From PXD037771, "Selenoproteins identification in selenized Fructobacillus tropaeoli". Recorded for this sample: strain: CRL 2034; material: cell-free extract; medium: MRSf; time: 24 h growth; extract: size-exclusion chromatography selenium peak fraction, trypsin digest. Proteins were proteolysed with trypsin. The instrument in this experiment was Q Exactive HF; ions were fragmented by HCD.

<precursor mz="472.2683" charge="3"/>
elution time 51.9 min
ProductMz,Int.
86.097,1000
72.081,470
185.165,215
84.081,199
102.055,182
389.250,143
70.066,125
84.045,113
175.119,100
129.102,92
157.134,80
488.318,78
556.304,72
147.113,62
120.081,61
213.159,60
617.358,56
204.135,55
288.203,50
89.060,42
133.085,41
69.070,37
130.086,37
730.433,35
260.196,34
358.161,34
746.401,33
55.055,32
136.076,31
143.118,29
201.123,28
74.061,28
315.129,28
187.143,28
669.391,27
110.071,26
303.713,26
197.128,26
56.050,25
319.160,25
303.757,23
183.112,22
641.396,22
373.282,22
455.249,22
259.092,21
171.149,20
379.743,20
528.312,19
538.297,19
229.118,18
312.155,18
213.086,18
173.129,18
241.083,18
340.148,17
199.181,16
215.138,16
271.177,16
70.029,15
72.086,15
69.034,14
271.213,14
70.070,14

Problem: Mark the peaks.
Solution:
- y1 +R, 175.12
- y2 +I, 288.20
- y3 +T, 389.25
- y4 +V, 488.32
- y5 +E, 617.36
- y6 +E, 746.40
- b6, 556.30
- b7 +I, 669.39
- y2-NH3, 271.18
- b6-H2O, 538.30
- a6, 528.31
- a7, 641.40
- internal-VT-CO, 173.13
- internal-VT-H2O, 183.11
- internal-TI-CO, 187.14
- internal-TI-H2O, 197.13
- internal-VT, 201.12
- internal-TI, 215.14
- internal-ID, 229.12
- internal-EE-H2O, 241.08
- internal-EE, 259.09
- internal-DAAG, 315.13
- internal-EEV-H2O, 340.15
- internal-EEV, 358.16
- Imm-V, 72.08
- Imm-T, 74.06
- Imm-E-H2O, 84.05
- Imm-K-NH3, 84.08
- Imm-L/I, 86.10
- Imm-E, 102.06

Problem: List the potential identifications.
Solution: {"KIDAAGIEEVTIR": "very strong, 99%"}

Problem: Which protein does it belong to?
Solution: DNA-directed RNA polymerase subunit beta' (rpoC, A0A3F3H2A3), residues 876 to 888.

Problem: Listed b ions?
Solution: b6 and b7.